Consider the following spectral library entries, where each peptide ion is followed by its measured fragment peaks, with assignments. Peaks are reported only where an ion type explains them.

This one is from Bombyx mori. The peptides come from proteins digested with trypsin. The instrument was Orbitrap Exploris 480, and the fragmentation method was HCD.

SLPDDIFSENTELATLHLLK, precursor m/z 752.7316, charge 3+
173.1288:100[a2+]  185.0923:8[internal-PD-CO]  198.0874:3[internal-NT-H2O]
201.1237:20[b2+]  213.0872:15[internal-PD]  216.0986:4[internal-NT]
229.1197:3[internal-DI]  231.0983:3[internal-TE]  235.1081:3[internal-FS]
243.1352:3[internal-EL]  251.1499:6[internal-LH]  260.1970:8[y2+]
328.1145:60[internal-PDD]  344.1463:4[internal-DDI]  364.2348:4[internal-LHL]
373.2820:7[y3+]  413.2040:22[b4+]  441.1989:20[internal-LPDD]
465.2824:3[internal-TLHL]  510.2217:6[b5-H2O+]  510.3394:16[y4+]
588.2669:14[internal-PDDIF]  623.4278:7[y5+]  724.4742:20[y6+]
795.5109:35[y7+]  808.4411:4[y14++]  908.5958:26[y8+]
1028.5328:4[y18++]  1037.6370:12[y9+]  1138.6808:8[y10+]
1235.6932:3[y11-NH3+]  1252.7272:8[y11+]  1468.8016:10[y13+]
1469.7955:11[y13+ 13C]  1615.8729:7[y14+]
Confidence: 99%